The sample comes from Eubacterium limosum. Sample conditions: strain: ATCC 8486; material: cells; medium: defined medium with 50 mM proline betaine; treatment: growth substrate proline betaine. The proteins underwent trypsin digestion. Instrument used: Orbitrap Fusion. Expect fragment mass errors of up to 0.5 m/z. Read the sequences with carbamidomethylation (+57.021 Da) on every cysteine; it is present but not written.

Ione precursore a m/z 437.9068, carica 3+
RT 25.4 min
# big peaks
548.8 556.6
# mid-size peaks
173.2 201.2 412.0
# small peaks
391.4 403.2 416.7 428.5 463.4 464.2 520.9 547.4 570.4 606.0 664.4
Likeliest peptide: TVADHINGIPFK, probability 90%
Error: +0.2 ppm | Backbone bonds with an ion: 2 of 11 | Measured neutral mass: 1310.699 Da | Residues the ladder does not order: A3-K12
Annotated peaks: a2 (173.2) | b2 (201.2) | y10-H2O++ (547.4) | y10++ (556.6) | y11++ (606.0)